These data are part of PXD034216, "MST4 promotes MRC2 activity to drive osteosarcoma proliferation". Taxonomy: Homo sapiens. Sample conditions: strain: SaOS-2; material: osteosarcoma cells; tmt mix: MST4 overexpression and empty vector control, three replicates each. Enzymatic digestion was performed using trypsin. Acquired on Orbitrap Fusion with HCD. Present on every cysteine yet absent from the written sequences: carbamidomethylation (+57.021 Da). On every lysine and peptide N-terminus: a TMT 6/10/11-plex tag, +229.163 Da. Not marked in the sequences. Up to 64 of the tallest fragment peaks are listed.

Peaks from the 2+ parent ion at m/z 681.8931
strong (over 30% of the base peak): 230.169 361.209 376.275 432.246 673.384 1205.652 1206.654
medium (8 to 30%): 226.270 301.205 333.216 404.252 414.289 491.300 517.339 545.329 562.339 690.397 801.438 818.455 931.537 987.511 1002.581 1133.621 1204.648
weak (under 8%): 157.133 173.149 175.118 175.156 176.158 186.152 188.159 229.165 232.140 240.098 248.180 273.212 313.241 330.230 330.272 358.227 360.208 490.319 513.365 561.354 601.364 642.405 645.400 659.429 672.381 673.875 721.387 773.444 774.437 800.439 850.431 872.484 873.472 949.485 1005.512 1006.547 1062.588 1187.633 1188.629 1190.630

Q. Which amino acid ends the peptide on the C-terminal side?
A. K, lysine.

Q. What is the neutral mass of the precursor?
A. 1361.772 Da, found by subtracting 1.00728 from the m/z and multiplying the difference by 2.

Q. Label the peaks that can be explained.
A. y1 = 376.275, y2 = 491.300, y3 = 562.339, y4 = 690.397, y5 = 818.455, y6 = 931.537, y7 = 1002.581, b1 = 361.209, b2 = 432.246, b3 = 545.329, b4 = 673.384, b6 = 872.484, b7 = 987.511, y4-H2O = 672.381, y5-H2O = 800.439, a1 = 333.216, a2 = 404.252, a3 = 517.339, intact tag = 230.169

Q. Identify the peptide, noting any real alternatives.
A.
1. MAIQQADK - near certain

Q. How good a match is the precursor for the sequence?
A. The error is -1.9 ppm, given a calculated m/z of 681.8944.